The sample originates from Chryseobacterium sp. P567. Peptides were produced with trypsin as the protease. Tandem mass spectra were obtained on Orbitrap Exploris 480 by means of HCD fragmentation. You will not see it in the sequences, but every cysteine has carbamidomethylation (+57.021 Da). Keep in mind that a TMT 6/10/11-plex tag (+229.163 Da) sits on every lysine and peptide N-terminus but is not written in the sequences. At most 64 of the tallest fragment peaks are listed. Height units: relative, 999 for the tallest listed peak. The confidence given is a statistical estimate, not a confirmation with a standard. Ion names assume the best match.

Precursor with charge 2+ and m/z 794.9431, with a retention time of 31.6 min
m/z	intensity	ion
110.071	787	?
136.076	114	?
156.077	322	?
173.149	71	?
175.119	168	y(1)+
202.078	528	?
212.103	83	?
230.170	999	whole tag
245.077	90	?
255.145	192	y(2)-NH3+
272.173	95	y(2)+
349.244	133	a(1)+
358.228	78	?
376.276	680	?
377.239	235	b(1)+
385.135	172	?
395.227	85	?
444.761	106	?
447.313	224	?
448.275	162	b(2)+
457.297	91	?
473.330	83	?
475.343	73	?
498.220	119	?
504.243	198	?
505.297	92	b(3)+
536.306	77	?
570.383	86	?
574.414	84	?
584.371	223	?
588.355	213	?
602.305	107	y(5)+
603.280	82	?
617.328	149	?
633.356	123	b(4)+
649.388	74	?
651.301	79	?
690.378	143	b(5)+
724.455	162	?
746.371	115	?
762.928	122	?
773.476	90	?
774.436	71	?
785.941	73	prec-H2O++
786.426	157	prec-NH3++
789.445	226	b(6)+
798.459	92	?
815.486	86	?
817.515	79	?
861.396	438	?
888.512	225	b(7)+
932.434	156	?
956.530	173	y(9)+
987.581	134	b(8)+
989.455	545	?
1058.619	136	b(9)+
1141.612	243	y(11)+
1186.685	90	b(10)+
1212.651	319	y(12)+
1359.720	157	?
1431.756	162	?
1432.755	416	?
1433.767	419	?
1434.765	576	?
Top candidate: FAGQGVVVAQMPR
Match confidence: near certain, 99%
Not ruled out: nothing close
Mass error: -2.6 ppm | Share of listed intensity explained: 33% | Backbone bonds with an ion: 12 of 12 | From protein: TonB-dependent siderophore receptor (EU348_10515, A0A411DMP3) | Residues: 800-812 | Stretches of unproven order: none